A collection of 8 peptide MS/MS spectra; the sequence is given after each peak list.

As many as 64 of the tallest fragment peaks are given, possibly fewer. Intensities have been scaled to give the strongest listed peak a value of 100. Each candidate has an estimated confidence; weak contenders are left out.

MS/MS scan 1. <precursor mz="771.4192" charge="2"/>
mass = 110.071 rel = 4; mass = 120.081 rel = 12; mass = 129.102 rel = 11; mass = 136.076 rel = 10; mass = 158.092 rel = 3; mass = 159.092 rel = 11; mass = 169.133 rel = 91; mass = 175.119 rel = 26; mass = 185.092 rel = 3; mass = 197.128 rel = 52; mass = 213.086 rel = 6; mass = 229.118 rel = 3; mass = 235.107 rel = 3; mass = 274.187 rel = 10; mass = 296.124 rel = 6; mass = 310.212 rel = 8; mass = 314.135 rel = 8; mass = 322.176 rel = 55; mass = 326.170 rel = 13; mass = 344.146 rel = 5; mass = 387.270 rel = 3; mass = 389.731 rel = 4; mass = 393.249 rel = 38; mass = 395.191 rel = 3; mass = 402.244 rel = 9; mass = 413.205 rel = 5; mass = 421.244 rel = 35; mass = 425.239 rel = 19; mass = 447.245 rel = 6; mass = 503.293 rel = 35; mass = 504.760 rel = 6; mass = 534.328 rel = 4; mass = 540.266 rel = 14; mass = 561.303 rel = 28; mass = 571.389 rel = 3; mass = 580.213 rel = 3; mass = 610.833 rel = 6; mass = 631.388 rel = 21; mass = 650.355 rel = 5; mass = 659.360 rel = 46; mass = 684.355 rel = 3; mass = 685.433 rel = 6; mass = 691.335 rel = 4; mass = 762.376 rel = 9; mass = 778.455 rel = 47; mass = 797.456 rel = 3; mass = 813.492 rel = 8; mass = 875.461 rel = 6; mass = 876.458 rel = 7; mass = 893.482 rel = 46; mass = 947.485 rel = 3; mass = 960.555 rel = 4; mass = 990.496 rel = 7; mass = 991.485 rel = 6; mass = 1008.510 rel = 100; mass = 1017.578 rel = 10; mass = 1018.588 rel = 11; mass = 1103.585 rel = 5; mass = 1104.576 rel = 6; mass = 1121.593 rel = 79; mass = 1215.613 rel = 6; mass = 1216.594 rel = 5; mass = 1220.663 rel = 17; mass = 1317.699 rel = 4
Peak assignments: y1+ +R = 175.119, y2+ +V = 274.187, y3+ +Q = 402.244, y4+ +T = 503.293, y5+ +K = 631.388, y6+ +F = 778.455, y6++ = 389.731, y7+ +D = 893.482, y7++ = 447.245, y8+ +D = 1008.510, y8++ = 504.760, y9+ +L = 1121.593, y9++ = 561.303, y10+ +V = 1220.663, y10++ = 610.833, y11++ +P = 659.360, b3+ +[Gln->pyro-Glu]-QLP = 322.176, b4+ +V = 421.244, b5+ +L = 534.328, y1-NH3+ = 158.092, y7-NH3+ = 876.458, y8-H2O+ = 990.496, y8-NH3+ = 991.485, y9-H2O+ = 1103.585, y9-NH3+ = 1104.576, y11-H2O++ = 650.355, a2+ = 197.128, a4+ = 393.249, int(LD) = 229.118, int(LPV) = 310.212, int(LDD) = 344.146, int(PVLD) = 425.239, int(PVLDD) = 540.266, immonium F = 120.081
Best match: [Gln->pyro-Glu]-QLPVLDDFKTQVR - 0.99

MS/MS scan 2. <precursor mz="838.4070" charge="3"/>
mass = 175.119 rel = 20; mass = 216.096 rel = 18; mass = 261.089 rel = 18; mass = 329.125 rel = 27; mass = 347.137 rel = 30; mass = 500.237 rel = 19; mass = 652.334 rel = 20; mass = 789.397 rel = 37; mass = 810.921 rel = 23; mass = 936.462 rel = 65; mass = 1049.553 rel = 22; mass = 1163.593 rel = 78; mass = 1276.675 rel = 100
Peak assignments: y1+ +R = 175.119, y5+ = 652.334, y6+ +H = 789.397, y7+ +F = 936.462, y8+ +I = 1049.553, y9+ +N = 1163.593, y10+ +I = 1276.675, b3+ +MSQ = 347.137, b3-H2O+ = 329.125, int(SQ) = 216.096, int(ME) = 261.089
Best match: MSQMESSIETIINIFHQYSVR - 0.90

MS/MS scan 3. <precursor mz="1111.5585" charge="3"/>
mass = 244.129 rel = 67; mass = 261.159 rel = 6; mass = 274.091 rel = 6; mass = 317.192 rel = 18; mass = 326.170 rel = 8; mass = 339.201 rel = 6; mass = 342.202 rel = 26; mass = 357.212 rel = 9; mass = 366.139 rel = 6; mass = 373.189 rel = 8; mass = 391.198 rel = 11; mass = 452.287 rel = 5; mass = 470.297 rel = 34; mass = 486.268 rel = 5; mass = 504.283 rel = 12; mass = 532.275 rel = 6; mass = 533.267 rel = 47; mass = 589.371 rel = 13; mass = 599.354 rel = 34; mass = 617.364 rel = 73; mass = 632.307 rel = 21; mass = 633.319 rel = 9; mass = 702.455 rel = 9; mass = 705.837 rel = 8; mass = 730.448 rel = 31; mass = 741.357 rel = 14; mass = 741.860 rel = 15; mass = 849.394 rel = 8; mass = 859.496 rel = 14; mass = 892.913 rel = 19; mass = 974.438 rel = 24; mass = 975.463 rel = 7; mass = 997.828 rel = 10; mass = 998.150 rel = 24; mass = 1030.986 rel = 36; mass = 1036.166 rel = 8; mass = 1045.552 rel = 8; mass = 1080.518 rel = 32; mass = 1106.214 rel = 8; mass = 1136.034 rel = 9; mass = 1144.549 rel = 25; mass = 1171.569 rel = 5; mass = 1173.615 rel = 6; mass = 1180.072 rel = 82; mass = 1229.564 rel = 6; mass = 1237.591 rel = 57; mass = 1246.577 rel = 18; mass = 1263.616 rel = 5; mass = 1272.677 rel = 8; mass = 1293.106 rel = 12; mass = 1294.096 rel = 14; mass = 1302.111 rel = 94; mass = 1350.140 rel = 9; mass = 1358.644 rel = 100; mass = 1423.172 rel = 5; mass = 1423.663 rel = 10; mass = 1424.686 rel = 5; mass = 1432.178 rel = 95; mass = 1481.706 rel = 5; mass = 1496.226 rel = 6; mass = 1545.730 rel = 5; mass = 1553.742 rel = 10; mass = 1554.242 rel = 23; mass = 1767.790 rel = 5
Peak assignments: y3+ +AAR = 317.192, y5+ +SE = 533.267, y11+ = 1263.616, y11++ = 632.307, y12++ +F = 705.837, y13+ +A = 1481.706, y13++ = 741.357, y15++ +SE = 849.394, y16++ +S = 892.913, y17++ +Y = 974.438, y18++ +L = 1030.986, y19++ +V = 1080.518, y20++ +Q = 1144.549, y21++ +A = 1180.072, y22++ +D = 1237.591, y23++ +E = 1302.111, y24++ +I = 1358.644, y25++ +F = 1432.178, y26++ +K = 1496.226, y27++ +D = 1553.742, y27+++ = 1036.166, b3+ +LLD = 342.202, b4+ +K = 470.297, b5+ +F = 617.364, b6+ +I = 730.448, b7+ +E = 859.496, b9+ +DA = 1045.552, b10+ +Q = 1173.615, b11+ +V = 1272.677, y11-NH3+ = 1246.577, y16-NH3+ = 1767.790, y20-NH3++ = 1136.034, y23-H2O++ = 1293.106, y24-NH3++ = 1350.140, y25-H2O++ = 1423.172, y25-NH3++ = 1423.663, b4-H2O+ = 452.287, b5-H2O+ = 599.354, b6-NH3++ = 357.212, a5+ = 589.371, a6+ = 702.455, int(DK) = 244.129, int(FI) = 261.159, int(DKF) = 391.198, int(LDKF) = 504.283, y13++ isotope = 741.860, y27++ isotope = 1554.242
Best match: LLDKFIEDAQVLYSSEAFPTNFRDSEAAR - 0.90

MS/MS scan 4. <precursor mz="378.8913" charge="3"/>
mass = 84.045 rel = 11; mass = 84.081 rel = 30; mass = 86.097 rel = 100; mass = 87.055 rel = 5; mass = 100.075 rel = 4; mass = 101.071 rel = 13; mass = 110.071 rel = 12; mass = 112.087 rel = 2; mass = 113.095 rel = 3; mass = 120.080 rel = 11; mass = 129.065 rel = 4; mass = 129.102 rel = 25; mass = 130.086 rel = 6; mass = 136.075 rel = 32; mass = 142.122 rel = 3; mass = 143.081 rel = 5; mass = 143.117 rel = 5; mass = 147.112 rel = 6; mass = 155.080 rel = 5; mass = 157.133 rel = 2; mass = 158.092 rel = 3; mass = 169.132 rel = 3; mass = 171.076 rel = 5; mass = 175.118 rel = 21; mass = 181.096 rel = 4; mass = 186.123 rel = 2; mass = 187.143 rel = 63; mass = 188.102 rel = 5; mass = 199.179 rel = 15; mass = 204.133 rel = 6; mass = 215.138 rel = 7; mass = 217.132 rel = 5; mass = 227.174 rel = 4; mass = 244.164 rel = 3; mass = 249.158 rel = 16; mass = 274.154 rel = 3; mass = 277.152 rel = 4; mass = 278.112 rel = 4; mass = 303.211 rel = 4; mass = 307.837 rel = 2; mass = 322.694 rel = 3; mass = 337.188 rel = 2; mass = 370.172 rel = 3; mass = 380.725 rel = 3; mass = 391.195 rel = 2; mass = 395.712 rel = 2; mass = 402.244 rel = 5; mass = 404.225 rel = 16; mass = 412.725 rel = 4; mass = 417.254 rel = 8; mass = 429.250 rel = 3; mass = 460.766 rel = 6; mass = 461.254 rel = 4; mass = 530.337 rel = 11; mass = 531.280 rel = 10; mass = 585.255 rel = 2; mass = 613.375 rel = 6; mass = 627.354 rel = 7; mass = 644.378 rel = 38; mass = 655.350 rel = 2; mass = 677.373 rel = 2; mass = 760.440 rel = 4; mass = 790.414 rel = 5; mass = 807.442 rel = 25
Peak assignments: y1+ +R = 175.118, y2+ +K = 303.211, y3+ +N = 417.254, y4+ +L = 530.337, y5+ +N = 644.378, y5++ = 322.694, y6+ +Y = 807.442, y6++ = 404.225, y7++ +I = 460.766, b2+ +TL = 215.138, y1-NH3+ = 158.092, y5-NH3+ = 627.354, y6-NH3+ = 790.414, y6-NH3++ = 395.712, a2+ = 187.143, int(LI-CO) = 199.179, int(LI) = 227.174, int(IY-CO) = 249.158, int(IY) = 277.152, int(YN) = 278.112, int(IYN) = 391.195, immonium K-NH3 = 84.081, immonium L/I = 86.097, immonium N = 87.055, immonium R-NH3 = 112.087, immonium Y = 136.075
Best match: TLIYNLNKR - 0.99

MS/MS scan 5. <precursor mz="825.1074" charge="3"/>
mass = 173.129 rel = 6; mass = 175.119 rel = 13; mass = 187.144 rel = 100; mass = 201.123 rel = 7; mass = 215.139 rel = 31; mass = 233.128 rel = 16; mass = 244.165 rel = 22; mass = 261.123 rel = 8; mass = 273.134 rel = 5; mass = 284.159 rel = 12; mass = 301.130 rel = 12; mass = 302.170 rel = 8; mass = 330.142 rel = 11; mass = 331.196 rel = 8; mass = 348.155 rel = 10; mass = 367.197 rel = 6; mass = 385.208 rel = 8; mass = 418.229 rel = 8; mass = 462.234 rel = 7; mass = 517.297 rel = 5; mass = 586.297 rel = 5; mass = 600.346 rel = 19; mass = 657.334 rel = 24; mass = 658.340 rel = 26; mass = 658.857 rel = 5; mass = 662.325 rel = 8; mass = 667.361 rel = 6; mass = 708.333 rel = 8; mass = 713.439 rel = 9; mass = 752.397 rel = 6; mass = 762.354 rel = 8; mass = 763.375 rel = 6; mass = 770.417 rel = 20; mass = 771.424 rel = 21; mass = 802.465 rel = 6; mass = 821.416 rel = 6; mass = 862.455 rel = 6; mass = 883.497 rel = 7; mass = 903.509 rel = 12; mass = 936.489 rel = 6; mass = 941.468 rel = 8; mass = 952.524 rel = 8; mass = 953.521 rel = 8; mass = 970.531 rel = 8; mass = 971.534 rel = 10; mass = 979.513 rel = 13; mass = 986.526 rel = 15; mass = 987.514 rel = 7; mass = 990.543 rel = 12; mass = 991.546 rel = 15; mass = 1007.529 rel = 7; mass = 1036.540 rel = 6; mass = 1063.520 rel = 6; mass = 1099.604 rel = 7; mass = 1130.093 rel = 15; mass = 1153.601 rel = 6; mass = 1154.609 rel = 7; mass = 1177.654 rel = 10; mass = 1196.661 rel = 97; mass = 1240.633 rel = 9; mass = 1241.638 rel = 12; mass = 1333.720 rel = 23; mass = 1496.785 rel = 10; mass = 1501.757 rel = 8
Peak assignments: y1+ +R = 175.119, y5+ = 600.346, y9+ = 986.526, y10+ +L = 1099.604, y11+ +P = 1196.661, y12+ +H = 1333.720, y12++ = 667.361, y13+ +Y = 1496.785, y15++ +NL = 862.455, y17++ +SF = 979.513, y20++ +STL = 1130.093, b2+ +TL = 215.139, b3+ +S = 302.170, y12-NH3++ = 658.857, b3-H2O+ = 284.159, b4-H2O+ = 385.208, a2+ = 187.144, int(LS-CO) = 173.129, int(LS) = 201.123, int(YH-CO) = 273.134, int(YH) = 301.130, int(LSFN) = 462.234
Best match: TLSTLSFNLYHPLGSELPSIQR - 0.99

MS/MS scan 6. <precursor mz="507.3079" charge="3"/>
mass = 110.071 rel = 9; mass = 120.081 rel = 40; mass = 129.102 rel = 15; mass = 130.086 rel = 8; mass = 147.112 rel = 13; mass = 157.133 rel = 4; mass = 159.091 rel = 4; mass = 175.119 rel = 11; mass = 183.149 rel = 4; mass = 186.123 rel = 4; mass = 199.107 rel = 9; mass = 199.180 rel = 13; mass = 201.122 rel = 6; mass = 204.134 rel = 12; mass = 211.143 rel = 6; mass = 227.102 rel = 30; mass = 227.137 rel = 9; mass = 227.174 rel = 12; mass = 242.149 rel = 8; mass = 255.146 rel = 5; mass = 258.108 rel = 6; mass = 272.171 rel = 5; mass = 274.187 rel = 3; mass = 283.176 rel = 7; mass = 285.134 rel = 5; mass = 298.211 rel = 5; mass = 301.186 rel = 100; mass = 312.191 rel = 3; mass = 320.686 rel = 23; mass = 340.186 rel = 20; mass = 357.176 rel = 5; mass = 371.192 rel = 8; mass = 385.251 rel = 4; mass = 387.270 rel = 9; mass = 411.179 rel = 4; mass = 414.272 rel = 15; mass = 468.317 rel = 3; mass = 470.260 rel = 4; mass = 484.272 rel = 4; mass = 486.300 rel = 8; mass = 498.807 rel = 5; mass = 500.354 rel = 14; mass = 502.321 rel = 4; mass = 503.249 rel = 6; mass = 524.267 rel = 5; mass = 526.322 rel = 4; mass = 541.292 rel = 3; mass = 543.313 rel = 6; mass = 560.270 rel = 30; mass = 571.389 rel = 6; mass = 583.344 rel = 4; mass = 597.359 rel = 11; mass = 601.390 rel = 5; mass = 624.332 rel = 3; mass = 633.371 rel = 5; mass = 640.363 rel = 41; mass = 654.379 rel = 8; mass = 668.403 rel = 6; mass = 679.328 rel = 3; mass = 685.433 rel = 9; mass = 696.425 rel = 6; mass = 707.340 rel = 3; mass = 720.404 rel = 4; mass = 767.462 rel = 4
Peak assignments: y1+ +K = 147.112, y2+ +G = 204.134, y3+ +P = 301.186, y4+ +I = 414.272, y5+ +E = 543.313, y6+ +P = 640.363, y6++ = 320.686, b2+ +LL = 227.174, b4+ +LQ = 468.317, b5+ +E = 597.359, b6+ +V = 696.425, b7+ +A = 767.462, y1-H2O+ = 129.102, y1-NH3+ = 130.086, y2-H2O+ = 186.123, y3-H2O+ = 283.176, a2+ = 199.180, int(LP-CO) = 183.149, int(PE-CO) = 199.107, int(LP) = 211.143, int(PE) = 227.102, int(LQ) = 242.149, int(QE) = 258.108, int(LPE) = 340.186, int(QEV) = 357.176, int(LQE) = 371.192, int(LQEV) = 470.260, int(LLQE) = 484.272
Best match: LLLQEVALPEIPGK - 0.99

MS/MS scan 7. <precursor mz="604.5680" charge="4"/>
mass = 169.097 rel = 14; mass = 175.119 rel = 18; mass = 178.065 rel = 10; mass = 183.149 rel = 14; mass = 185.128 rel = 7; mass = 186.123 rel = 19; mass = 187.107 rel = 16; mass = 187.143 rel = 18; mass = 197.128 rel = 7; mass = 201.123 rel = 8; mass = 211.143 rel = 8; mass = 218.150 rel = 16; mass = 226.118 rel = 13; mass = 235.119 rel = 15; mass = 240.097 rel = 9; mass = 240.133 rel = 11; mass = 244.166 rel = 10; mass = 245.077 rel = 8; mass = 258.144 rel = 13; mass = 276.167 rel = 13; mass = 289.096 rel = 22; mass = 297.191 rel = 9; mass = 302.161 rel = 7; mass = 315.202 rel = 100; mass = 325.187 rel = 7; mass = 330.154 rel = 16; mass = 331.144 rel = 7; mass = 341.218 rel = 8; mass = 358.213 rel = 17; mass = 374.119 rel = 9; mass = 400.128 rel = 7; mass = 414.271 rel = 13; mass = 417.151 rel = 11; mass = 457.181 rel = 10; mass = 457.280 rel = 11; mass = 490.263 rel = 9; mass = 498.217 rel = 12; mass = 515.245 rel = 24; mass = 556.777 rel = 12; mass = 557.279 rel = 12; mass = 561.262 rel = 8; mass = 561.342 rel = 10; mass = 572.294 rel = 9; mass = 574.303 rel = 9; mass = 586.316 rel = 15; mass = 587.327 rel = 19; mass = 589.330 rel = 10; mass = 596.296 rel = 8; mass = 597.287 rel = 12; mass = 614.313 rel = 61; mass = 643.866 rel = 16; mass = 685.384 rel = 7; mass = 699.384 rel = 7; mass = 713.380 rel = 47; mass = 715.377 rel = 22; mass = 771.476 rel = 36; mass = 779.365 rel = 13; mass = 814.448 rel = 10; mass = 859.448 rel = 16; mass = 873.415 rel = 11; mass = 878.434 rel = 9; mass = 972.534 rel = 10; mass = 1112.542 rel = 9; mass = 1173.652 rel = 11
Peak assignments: y2+ +AK = 218.150, y3+ +P = 315.202, y4+ +V = 414.271, y5+ +F = 561.342, y7+ +PI = 771.476, y11+ = 1173.652, y11++ = 587.327, y12++ +L = 643.866, b2+ +KE = 258.144, b4+ +EQ = 515.245, b5+ +V = 614.313, b6+ +V = 713.380, b7+ +C[Carbamidomethyl] = 873.415, y2-NH3+ = 201.123, y3-H2O+ = 297.191, y13-NH3++ = 699.384, b2-H2O+ = 240.133, b4-NH3+ = 498.217, b5-NH3+ = 597.287, a5+ = 586.316, a6+ = 685.384, int(PA) = 169.097, int(PI-CO) = 183.149, int(GK) = 186.123, int(VP) = 197.128, int(PI) = 211.143, int(C[Carbamidomethyl]Q) = 289.096, int(LGC[Carbamidomethyl]) = 331.144, int(PIF) = 358.213, int(C[Carbamidomethyl]QQ) = 417.151, int(PIFV) = 457.280
Best match: KEEQVVC[Carbamidomethyl]QQLGC[Carbamidomethyl]GKPIFVPAK - 0.99

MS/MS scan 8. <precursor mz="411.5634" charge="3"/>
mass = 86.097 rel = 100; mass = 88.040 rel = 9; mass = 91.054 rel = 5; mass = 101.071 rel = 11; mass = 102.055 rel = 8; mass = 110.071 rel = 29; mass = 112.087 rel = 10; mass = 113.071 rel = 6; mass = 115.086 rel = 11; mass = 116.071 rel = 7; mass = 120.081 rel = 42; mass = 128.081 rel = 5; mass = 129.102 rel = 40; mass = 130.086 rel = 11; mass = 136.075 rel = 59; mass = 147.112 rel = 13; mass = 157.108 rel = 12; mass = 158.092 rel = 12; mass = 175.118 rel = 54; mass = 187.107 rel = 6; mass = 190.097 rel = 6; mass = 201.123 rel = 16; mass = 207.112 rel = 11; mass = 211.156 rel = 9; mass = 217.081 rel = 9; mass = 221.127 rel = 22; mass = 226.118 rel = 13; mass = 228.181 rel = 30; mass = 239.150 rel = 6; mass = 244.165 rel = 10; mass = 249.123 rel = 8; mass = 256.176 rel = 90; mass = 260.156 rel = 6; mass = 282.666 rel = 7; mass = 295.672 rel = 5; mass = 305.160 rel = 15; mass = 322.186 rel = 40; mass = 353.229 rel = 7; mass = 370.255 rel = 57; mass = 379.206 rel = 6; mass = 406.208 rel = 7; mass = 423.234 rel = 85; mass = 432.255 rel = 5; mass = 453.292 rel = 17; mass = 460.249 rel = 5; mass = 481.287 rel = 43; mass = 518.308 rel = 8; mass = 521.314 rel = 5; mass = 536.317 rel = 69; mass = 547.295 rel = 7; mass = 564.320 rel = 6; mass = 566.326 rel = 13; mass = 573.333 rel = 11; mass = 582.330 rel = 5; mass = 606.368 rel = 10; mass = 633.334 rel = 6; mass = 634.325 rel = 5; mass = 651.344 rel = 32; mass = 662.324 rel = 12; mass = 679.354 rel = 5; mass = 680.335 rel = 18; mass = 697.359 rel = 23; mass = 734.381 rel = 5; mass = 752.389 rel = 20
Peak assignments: y1+ +R = 175.118, y2+ +F = 322.186, y3+ +T = 423.234, y4+ +L = 536.317, y5+ +D = 651.344, y6+ +T = 752.389, b2+ +RV = 256.176, b3+ +P = 353.229, b4+ +Q = 481.287, b5+ +T = 582.330, b6+ +D = 697.359, y1-H2O+ = 157.108, y1-NH3+ = 158.092, y2-NH3+ = 305.160, y3-NH3+ = 406.208, y4-H2O+ = 518.308, y5-H2O+ = 633.334, y6-H2O+ = 734.381, b2-NH3+ = 239.150, b2-NH3++ = 120.081, b5-H2O+ = 564.320, b5-H2O++ = 282.666, b6-H2O+ = 679.354, b6-NH3+ = 680.335, a2+ = 228.181, a4+ = 453.292, int(TD) = 217.081, int(TF-CO) = 221.127, int(PQ) = 226.118, int(TF) = 249.123, immonium L/I = 86.097, immonium D = 88.040, immonium Q = 101.071, immonium R-NH3 = 112.087
Best match: RVPQTDLTFR - 0.99

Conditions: The proteins had been digested by trypsin.